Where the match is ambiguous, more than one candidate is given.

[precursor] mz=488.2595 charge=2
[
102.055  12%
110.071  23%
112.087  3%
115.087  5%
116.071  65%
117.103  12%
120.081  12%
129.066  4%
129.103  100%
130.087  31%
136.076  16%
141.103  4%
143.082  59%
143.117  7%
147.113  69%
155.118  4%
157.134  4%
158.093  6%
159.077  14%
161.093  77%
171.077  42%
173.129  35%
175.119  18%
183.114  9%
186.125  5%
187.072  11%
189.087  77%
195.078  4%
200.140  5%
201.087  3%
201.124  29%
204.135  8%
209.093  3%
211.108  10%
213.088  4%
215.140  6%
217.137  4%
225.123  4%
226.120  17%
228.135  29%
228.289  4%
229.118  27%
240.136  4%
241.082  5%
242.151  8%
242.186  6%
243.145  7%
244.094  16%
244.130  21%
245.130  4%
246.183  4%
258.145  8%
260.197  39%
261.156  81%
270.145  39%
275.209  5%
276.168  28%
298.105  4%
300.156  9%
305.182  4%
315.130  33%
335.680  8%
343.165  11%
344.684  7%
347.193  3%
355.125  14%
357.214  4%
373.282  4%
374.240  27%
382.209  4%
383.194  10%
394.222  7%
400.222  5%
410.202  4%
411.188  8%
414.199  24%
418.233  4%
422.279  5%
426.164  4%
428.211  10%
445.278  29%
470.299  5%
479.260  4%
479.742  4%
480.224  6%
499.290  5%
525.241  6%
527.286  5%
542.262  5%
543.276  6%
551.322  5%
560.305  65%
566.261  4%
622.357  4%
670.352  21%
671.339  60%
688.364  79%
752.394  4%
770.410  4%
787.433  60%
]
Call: STVQDAINK [0.99]
Molecular formula: C40H70N12O16; Calculated mass: 974.5033 Da; Matched intensity: 65%; Cleavages seen: 7 of 8; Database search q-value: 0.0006; Protein match: Ribulose-phosphate 3-epimerase (A0A8R2ANP5); Position in protein: 216-224; Protein's organism: Bombyx mori; Precursor neutral mass: 974.504 Da
What each peak is: 129.103 [y1-H2O]; 261.156 [y2]; 688.364 [y6]; 189.087 [b2]; 161.093 [a2]; 147.113 [y1]; 560.305 [y5]; 787.433 [y7]; 671.339 [y6-NH3]; 171.077 [b2-H2O]; 270.145 [b3-H2O]; 173.129 [int TV-CO]; 315.130 [int QDA]; 130.087 [y1-NH3]; 228.135 [int VQ]; 445.278 [y4]; 201.124 [int TV]; 374.240 [y3]; 414.199 [int VQDA]; 670.352 [y6-H2O]; 244.130 [y2-NH3]; 244.094 [int QD]; 159.077 [int DA-CO]; 187.072 [int DA]; 300.156 [int DAI]; 183.114 [int TV-H2O]; 335.680 [y6-H2O^2]; 243.145 [y2-H2O]; 344.684 [y6^2]; 394.222 [y7^2]; 543.276 [y5-NH3]; 200.140 [int VQ-CO]; 479.742 [precursor-NH3^2]; 770.410 [y7-NH3]; 357.214 [y3-NH3]; 245.130 [y2-NH3+i]

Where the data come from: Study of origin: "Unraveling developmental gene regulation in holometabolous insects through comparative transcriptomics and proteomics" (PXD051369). In terms of species, the sample is from Bombyx mori. Conditions of this sample: material: whole animal; time: pupa, day 3 post-pupation; stage: pupa. Digestion of the proteins employed trypsin. Acquired on Orbitrap Exploris 480 with HCD.